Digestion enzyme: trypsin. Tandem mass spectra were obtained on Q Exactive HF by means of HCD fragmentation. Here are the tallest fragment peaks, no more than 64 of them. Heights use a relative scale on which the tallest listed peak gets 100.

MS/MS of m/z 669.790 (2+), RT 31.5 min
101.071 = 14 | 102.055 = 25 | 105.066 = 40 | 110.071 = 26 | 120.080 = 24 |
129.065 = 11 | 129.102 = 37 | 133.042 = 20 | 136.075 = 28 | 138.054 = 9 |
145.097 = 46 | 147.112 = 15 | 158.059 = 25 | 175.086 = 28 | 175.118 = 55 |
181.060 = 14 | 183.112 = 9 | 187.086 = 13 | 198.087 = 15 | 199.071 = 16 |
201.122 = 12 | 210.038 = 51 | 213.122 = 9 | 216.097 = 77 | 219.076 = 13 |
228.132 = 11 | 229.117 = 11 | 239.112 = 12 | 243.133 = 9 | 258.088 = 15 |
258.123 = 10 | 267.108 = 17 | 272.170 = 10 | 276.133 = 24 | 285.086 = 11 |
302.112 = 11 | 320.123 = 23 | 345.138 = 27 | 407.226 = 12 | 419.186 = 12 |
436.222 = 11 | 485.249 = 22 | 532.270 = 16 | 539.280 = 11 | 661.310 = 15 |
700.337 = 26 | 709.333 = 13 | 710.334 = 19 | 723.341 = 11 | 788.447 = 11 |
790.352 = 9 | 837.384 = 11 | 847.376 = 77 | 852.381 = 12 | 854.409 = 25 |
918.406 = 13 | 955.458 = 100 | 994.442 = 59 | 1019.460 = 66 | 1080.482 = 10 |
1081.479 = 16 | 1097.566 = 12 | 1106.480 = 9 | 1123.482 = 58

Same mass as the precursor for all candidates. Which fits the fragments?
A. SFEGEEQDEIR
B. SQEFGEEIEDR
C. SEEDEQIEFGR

Which one? B, SQEFGEEIEDR.

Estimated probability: 0.99
Identified fragments: 847.376 [y7], 216.097 [b2], 994.442 [y8], 1123.482 [y9], 175.118 [y1], 345.138 [b3], 102.055 [E immonium], 120.080 [F immonium], 199.071 [b2-NH3], 532.270 [y4], 661.310 [y5], 198.087 [b2-H2O], 101.071 [Q immonium], 419.186 [y3], 790.352 [y6]